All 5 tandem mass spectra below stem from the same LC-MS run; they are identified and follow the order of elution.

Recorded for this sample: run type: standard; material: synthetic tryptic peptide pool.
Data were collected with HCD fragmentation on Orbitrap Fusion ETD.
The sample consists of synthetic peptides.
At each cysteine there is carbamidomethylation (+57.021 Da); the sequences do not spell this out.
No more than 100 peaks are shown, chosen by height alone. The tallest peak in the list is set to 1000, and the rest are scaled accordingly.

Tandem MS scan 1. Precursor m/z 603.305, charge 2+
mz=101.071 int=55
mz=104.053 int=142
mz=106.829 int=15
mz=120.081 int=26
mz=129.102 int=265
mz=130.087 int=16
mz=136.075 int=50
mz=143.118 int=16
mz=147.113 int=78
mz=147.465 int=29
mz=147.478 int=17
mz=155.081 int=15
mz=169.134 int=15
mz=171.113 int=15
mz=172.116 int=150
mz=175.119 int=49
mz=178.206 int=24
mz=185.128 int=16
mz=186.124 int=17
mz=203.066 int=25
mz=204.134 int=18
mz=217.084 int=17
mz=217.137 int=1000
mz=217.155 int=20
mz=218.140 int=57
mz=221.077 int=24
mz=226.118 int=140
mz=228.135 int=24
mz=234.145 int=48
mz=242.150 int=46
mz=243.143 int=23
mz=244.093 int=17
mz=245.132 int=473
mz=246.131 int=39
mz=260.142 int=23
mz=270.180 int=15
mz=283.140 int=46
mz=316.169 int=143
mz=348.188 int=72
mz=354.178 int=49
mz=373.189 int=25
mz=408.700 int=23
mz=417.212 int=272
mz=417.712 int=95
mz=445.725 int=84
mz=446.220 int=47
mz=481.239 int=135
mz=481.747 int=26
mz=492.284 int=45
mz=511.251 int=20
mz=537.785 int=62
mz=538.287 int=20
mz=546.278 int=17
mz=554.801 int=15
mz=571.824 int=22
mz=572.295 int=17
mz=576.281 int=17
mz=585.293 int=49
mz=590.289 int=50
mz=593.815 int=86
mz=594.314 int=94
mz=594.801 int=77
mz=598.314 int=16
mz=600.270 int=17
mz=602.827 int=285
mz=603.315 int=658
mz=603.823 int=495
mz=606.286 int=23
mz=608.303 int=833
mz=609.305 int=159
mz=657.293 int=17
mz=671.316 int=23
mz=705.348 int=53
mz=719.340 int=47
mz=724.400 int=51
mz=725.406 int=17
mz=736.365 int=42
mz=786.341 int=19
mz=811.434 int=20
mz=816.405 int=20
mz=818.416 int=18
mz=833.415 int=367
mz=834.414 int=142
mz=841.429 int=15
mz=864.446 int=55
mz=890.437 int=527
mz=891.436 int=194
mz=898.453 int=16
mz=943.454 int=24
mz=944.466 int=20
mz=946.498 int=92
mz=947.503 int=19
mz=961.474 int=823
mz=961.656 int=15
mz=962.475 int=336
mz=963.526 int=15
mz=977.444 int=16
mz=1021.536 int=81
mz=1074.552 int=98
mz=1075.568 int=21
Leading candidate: MLAGPQPYGGSK - 0.99
Modifications: none
Explained intensity: 70%
Neutral mass: 1204.595 Da
Peptide ends: one end was not made by the enzyme
Annotation: 147.113 y1, 234.145 y2, 348.188 y4, 511.251 y5, 608.303 y6, 736.365 y7, 833.415 y8, 417.212 y8++, 890.437 y9, 445.725 y9++, 961.474 y10, 481.239 y10++, 1074.552 y11, 537.785 y11++, 245.132 b2, 316.169 b3, 373.189 b4, 129.102 y1-H2O, 130.087 y1-NH3, 590.289 y6-H2O, 719.340 y7-NH3, 408.700 y8-NH3++, 217.137 a2, 155.081 internal GP, 185.128 internal LA, 226.118 internal PQ, 242.150 internal LAG, 283.140 internal GPQ, 354.178 internal AGPQ, 600.270 internal PQPYGG, 101.071 immonium Q, 104.053 immonium M, 136.075 immonium Y, 218.140 a2 M+1, 246.131 b2 M+1, 417.712 y8++ M+1, 446.220 y9++ M+1, 481.747 y10++ M+1, 538.287 y11++ M+1, 609.305 y6 M+1, 834.414 y8 M+1, 891.436 y9 M+1, 962.475 y10 M+1, 1075.568 y11 M+1

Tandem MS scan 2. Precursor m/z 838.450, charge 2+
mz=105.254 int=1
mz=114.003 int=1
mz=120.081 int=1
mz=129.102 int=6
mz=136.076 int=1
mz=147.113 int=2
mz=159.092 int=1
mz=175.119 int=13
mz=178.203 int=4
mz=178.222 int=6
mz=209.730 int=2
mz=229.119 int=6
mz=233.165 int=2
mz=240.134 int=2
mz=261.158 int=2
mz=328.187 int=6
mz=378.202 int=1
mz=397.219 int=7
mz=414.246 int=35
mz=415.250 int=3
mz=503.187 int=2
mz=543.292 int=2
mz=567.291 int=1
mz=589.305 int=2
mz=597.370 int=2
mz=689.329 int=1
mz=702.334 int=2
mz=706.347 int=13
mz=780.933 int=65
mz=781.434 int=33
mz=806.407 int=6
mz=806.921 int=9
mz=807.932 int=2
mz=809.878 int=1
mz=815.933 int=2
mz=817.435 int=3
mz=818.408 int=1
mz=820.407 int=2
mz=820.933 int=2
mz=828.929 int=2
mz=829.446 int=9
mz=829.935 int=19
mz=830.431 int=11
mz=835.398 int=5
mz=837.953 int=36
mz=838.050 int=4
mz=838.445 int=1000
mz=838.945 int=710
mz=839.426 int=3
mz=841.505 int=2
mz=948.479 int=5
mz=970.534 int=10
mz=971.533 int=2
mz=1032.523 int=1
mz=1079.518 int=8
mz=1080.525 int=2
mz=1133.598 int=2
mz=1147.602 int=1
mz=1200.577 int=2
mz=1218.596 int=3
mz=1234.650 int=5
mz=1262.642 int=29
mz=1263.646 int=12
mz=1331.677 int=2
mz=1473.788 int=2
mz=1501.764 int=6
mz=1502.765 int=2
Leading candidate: DLVLRMLEYEPAAR - 0.99
Modifications: none
Explained intensity: 95%
Neutral mass: 1674.885 Da
Peptide ends: one end was not made by the enzyme
Annotation: 175.119 y1, 414.246 y4, 543.292 y5, 706.347 y6, 835.398 y7, 948.479 y8, 1079.518 y9, 780.933 y13++, 229.119 b2, 328.187 b3, 597.370 b5, 841.505 b7, 970.534 b8, 1133.598 b9, 567.291 b9++, 1262.642 b10, 1501.764 b13, 397.219 y4-NH3, 689.329 y6-NH3, 1218.596 y10-NH3, 1331.677 y11-NH3, 1234.650 a10, 1473.788 a13, 829.446 precursor-H2O++, 829.935 precursor-NH3++, 838.445 precursor++, 240.134 internal PAA, 136.076 immonium Y, 415.250 y4 M+1, 781.434 y13++ M+1, 830.431 precursor-NH3++ M+1, 838.945 precursor++ M+1, 971.533 b8 M+1, 1080.525 y9 M+1, 1263.646 b10 M+1, 1502.765 b13 M+1

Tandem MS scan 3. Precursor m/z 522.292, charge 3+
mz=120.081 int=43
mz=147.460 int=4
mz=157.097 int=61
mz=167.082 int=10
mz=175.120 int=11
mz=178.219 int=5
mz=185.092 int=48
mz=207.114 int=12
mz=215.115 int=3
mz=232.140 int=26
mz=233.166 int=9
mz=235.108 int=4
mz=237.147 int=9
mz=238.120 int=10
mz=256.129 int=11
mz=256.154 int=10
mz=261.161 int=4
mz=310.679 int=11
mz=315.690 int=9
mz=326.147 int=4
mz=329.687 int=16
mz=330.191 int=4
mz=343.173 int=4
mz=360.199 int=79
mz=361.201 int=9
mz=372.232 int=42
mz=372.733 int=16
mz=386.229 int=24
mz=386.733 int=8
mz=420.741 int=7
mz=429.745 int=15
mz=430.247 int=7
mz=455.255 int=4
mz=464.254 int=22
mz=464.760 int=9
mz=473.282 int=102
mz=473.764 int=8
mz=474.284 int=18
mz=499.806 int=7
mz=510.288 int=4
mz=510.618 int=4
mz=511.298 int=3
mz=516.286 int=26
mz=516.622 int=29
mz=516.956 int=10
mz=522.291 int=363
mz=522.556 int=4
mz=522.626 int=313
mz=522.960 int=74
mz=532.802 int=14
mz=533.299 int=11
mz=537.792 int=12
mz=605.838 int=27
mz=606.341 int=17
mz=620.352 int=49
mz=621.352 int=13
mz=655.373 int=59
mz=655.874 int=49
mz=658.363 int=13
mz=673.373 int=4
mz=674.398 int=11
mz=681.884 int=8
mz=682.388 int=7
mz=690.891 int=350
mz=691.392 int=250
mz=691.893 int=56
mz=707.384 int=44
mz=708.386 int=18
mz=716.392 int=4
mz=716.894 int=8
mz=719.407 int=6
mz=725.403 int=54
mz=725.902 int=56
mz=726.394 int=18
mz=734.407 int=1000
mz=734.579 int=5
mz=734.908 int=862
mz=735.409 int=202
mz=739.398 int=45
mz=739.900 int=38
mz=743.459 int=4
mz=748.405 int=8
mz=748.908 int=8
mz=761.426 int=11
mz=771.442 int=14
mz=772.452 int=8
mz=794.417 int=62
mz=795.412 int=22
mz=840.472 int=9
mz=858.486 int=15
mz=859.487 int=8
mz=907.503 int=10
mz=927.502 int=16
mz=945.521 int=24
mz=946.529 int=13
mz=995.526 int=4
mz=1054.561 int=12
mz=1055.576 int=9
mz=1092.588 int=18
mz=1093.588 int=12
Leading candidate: PSAVRFLSSFLQGR - 0.99
Modifications: none
Explained intensity: 94%
Neutral mass: 1563.854 Da
Annotation: 175.120 y1, 232.140 y2, 360.199 y3, 473.282 y4, 237.147 y4++, 620.352 y5, 310.679 y5++, 707.384 y6, 794.417 y7, 907.503 y8, 1054.561 y9, 605.838 y10++, 655.373 y11++, 690.891 y12++, 734.407 y13++, 185.092 b2, 256.129 b3, 511.298 b5, 256.154 b5++, 658.363 b6, 329.687 b6++, 386.229 b7++, 858.486 b8, 429.745 b8++, 945.521 b9, 1092.588 b10, 215.115 y2-NH3, 343.173 y3-NH3, 681.884 y12-H2O++, 725.403 y13-H2O++, 167.082 b2-H2O, 238.120 b3-H2O, 840.472 b8-H2O, 420.741 b8-H2O++, 927.502 b9-H2O, 464.254 b9-H2O++, 537.792 b10-H2O++, 157.097 a2, 516.286 precursor-H2O+++, 522.291 precursor+++, 207.114 internal SF-CO, 233.166 internal FL-CO, 235.108 internal SF, 261.161 internal FL, 474.284 internal AVRF, 120.081 immonium F, 330.191 b6++ M+1, 361.201 y3 M+1, 386.733 b7++ M+1, 430.247 b8++ M+1, 464.760 b9-H2O++ M+1, 516.622 precursor-H2O+++ M+1, 516.956 precursor-H2O+++ M+2, 522.626 precursor+++ M+1, 522.960 precursor+++ M+2, 606.341 y10++ M+1, 621.352 y5 M+1, 655.874 y11++ M+1, 682.388 y12-H2O++ M+1, 691.392 y12++ M+1, 691.893 y12++ M+2, 708.386 y6 M+1, 725.902 y13-H2O++ M+1, 726.394 y13-H2O++ M+2, 734.908 y13++ M+1, 735.409 y13++ M+2, 795.412 y7 M+1, 859.487 b8 M+1, 946.529 b9 M+1, 1055.576 y9 M+1, 1093.588 b10 M+1

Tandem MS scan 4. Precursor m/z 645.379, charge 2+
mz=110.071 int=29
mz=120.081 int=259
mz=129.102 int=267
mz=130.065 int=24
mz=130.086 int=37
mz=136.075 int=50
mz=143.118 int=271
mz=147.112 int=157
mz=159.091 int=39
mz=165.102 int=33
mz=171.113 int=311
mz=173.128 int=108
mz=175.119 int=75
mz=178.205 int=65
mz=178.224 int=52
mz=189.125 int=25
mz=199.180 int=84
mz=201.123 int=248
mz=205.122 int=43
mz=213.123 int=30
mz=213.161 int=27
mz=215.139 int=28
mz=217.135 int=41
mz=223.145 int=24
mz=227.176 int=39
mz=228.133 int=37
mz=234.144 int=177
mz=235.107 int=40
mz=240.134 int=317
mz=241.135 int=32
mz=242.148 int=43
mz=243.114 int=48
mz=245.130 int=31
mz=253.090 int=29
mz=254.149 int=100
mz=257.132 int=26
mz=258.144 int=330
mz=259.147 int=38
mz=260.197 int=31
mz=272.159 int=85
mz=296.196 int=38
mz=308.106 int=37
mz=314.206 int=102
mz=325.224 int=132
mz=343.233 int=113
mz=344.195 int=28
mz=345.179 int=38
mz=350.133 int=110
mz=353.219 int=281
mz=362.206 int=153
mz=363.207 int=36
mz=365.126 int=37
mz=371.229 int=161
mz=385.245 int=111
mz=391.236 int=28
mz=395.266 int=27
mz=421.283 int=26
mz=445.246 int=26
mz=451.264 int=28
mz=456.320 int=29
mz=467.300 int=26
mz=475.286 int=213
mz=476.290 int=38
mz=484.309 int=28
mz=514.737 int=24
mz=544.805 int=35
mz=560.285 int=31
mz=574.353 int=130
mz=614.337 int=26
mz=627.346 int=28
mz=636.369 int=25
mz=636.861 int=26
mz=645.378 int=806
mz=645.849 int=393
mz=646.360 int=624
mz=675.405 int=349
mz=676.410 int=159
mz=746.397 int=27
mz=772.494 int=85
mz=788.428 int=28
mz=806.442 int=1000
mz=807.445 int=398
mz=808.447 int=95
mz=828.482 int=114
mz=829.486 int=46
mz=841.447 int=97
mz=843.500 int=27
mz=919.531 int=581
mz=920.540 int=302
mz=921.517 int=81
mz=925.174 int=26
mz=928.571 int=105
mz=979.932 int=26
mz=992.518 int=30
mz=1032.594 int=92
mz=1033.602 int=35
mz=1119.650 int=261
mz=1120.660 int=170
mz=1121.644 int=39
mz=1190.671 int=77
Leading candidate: VASLIMTVLQSK - 0.99
Modifications: none
Explained intensity: 74%
Neutral mass: 1288.743 Da
Peptide ends: one end was not made by the enzyme
Annotation: 147.112 y1, 234.144 y2, 362.206 y3, 475.286 y4, 574.353 y5, 675.405 y6, 806.442 y7, 919.531 y8, 1032.594 y9, 1119.650 y10, 1190.671 y11, 171.113 b2, 258.144 b3, 371.229 b4, 484.309 b5, 928.571 b9, 129.102 y1-H2O, 130.086 y1-NH3, 344.195 y3-H2O, 345.179 y3-NH3, 788.428 y7-H2O, 451.264 y8-H2O++, 240.134 b3-H2O, 353.219 b4-H2O, 143.118 a2, 343.233 a4, 456.320 a5, 636.369 precursor-H2O++, 636.861 precursor-NH3++, 645.378 precursor++, 173.128 internal SL-CO, 199.180 internal LI-CO, 201.123 internal SL, 213.161 internal VL, 217.135 internal IM-CO, 227.176 internal LI, 242.148 internal LQ, 245.130 internal IM, 254.149 internal ASL-H2O, 272.159 internal ASL, 296.196 internal SLI-H2O, 314.206 internal SLI, 385.245 internal ASLI, 445.246 internal SLIM, 241.135 b3-H2O M+1, 259.147 b3 M+1, 363.207 y3 M+1, 476.290 y4 M+1, 676.410 y6 M+1, 807.445 y7 M+1, 808.447 y7 M+2, 920.540 y8 M+1, 1033.602 y9 M+1, 1120.660 y10 M+1

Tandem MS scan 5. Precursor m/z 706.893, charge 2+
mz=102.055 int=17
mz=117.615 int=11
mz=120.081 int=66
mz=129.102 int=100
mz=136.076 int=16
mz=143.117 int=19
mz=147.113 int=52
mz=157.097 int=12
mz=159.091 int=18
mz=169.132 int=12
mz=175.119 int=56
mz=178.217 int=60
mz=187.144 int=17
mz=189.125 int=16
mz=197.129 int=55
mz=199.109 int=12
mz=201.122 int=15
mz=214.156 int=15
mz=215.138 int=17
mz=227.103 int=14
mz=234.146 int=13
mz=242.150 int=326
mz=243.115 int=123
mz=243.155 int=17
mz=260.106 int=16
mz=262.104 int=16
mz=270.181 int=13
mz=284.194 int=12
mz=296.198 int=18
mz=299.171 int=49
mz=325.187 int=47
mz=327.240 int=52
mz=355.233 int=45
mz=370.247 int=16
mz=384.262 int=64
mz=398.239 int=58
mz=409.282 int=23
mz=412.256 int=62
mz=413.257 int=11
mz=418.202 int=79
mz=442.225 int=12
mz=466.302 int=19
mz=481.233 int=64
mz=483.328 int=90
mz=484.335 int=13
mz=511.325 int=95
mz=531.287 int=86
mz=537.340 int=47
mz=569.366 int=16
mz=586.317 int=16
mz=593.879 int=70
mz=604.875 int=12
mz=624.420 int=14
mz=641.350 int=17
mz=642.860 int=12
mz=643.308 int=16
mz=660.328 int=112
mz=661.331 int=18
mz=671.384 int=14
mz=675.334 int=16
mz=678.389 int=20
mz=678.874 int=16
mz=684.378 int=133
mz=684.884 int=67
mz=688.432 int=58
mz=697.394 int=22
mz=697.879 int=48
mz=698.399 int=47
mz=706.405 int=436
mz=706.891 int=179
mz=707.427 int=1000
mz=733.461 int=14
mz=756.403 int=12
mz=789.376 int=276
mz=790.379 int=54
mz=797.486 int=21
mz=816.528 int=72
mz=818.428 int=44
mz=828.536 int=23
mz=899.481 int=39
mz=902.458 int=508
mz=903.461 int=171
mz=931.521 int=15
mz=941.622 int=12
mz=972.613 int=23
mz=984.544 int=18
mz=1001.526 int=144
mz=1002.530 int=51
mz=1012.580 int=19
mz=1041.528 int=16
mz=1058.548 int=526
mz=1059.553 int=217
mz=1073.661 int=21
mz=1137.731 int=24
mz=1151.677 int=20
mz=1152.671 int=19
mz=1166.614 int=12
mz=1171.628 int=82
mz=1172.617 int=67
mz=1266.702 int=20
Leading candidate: AGLLGVLEELRDQ - 0.99
Modifications: none
Explained intensity: 53%
Neutral mass: 1411.771 Da
Peptide ends: one end was not made by the enzyme
Annotation: 262.104 y2, 418.202 y3, 531.287 y4, 660.328 y5, 789.376 y6, 902.458 y7, 1001.526 y8, 1058.548 y9, 1171.628 y10, 586.317 y10++, 642.860 y11++, 242.150 b3, 355.233 b4, 412.256 b5, 511.325 b6, 1151.677 b11, 1266.702 b12, 643.308 y5-NH3, 1041.528 y9-NH3, 214.156 a3, 327.240 a4, 384.262 a5, 483.328 a6, 697.879 precursor-H2O++, 706.891 precursor++, 129.102 internal GV-CO, 157.097 internal GV, 270.181 internal LGV, 284.194 internal GLL, 102.055 immonium E, 243.155 b3 M+1, 413.257 b5 M+1, 484.335 a6 M+1, 661.331 y5 M+1, 790.379 y6 M+1, 903.461 y7 M+1, 1002.530 y8 M+1, 1059.553 y9 M+1, 1152.671 b11 M+1, 1172.617 y10 M+1